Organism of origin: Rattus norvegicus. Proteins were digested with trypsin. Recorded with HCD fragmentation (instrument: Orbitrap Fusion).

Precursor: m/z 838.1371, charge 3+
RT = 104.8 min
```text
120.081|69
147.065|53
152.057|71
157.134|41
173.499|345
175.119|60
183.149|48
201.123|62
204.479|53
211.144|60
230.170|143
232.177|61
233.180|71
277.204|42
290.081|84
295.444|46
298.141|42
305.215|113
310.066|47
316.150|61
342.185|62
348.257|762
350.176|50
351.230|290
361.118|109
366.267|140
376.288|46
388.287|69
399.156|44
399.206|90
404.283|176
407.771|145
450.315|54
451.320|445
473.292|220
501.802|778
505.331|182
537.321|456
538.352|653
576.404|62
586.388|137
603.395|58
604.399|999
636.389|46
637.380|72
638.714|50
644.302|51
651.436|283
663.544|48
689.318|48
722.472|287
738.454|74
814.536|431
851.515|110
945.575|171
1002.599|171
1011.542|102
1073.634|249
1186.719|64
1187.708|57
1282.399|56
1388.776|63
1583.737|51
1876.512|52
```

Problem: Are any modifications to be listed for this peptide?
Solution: Yes (a TMTpro tag on the N-terminus, carbamidomethylation on C13 and a TMTpro tag on K18).

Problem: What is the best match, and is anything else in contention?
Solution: [TMTpro]-VTVPLMGAISDLC[Carbamidomethyl]EALSK[TMTpro] (0.99)

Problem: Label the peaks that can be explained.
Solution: 183.149 is int. PL-CO, 201.123 is int. TV, 211.144 is int. PL, 290.081 is int. C[Carbamidomethyl]E, 298.141 is int. ISD-H2O, 305.215 is whole tag, 316.150 is int. ISD, 342.185 is int. PLM, 361.118 is int. C[Carbamidomethyl]EA, 376.288 is a1, 399.206 is int. PLMG, 404.283 is b1, 451.320 is y1, 505.331 is b2, 538.352 is y2, 576.404 is a3, 586.388 is b3-H2O, 604.399 is b3, 651.436 is y3, 722.472 is y4, 814.536 is b5, 851.515 is y5, 945.575 is b6, 1002.599 is b7, 1011.542 is y6, 1073.634 is b8, 1186.719 is b9, 1388.776 is b11